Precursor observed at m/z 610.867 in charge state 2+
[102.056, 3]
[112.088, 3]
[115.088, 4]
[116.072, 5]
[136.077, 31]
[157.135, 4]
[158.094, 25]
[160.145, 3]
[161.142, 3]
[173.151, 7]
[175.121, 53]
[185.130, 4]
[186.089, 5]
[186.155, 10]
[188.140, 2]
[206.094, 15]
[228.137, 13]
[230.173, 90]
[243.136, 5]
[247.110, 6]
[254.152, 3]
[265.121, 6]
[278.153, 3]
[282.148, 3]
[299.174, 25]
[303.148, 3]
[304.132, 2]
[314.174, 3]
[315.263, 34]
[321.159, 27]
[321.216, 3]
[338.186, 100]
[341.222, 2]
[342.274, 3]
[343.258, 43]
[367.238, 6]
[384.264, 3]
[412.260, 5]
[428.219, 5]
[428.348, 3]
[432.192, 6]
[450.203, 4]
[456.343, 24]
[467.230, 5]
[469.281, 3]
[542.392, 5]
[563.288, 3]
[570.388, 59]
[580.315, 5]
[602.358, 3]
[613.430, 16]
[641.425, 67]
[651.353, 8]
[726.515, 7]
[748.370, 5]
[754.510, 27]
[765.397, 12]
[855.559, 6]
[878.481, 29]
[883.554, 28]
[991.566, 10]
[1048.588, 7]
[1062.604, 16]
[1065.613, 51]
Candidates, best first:
  [TMT6plex]-ILNALEYR (almost certain, 99%)
Modifications: a TMT 6/10/11-plex tag on the N-terminus
Intensity explained: 81%
Cleavages seen: 7 of 7
Protein: Carbon monoxide dehydrogenase (Dhaf_2798, B8FXA3)
Taxon: Desulfitobacterium hafniense
Residues whose order the peaks leave open: none
Peak identities:
[102.056, 3] "Imm-E"
[112.088, 3] "Imm-R-NH3"
[115.088, 4] "none"
[116.072, 5] "none"
[136.077, 31] "Imm-Y"
[157.135, 4] "AL-CO internal"
[158.094, 25] "y1-NH3"
[160.145, 3] "none"
[161.142, 3] "none"
[173.151, 7] "none"
[175.121, 53] "y1"
[185.130, 4] "AL internal"
[186.089, 5] "NA internal"
[186.155, 10] "none"
[188.140, 2] "none"
[206.094, 15] "none"
[228.137, 13] "LN internal"
[230.173, 90] "whole tag"
[243.136, 5] "LE internal"
[247.110, 6] "none"
[254.152, 3] "none"
[265.121, 6] "none"
[278.153, 3] "none"
[282.148, 3] "y4-NH3++"
[299.174, 25] "LNA internal"
[303.148, 3] "none"
[304.132, 2] "none"
[314.174, 3] "ALE internal"
[315.263, 34] "a1"
[321.159, 27] "y2-NH3"
[321.216, 3] "none"
[338.186, 100] "y2"
[341.222, 2] "none"
[342.274, 3] "none"
[343.258, 43] "b1"
[367.238, 6] "none"
[384.264, 3] "none"
[412.260, 5] "LNAL internal"
[428.219, 5] "NALE internal"
[428.348, 3] "a2"
[432.192, 6] "none"
[450.203, 4] "y3-NH3"
[456.343, 24] "b2"
[467.230, 5] "y3"
[469.281, 3] "none"
[542.392, 5] "a3"
[563.288, 3] "y4-NH3"
[570.388, 59] "b3"
[580.315, 5] "y4"
[602.358, 3] "precursor-NH3++"
[613.430, 16] "a4"
[641.425, 67] "b4"
[651.353, 8] "y5"
[726.515, 7] "a5"
[748.370, 5] "y6-NH3"
[754.510, 27] "b5"
[765.397, 12] "y6"
[855.559, 6] "a6"
[878.481, 29] "y7"
[883.554, 28] "b6"
[991.566, 10] "none"
[1048.588, 7] "none"
[1062.604, 16] "none"
[1065.613, 51] "none"

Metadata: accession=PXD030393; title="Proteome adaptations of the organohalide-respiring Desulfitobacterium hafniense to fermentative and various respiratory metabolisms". The material is from Desulfitobacterium hafniense DCB-2. Sample conditions: strain: DCB-2; material: cells; extract: OFF-Gel peptide fraction; fraction: 07. Protein digestion was performed with trypsin. Fragment spectra were generated by HCD and measured on Orbitrap Fusion Lumos.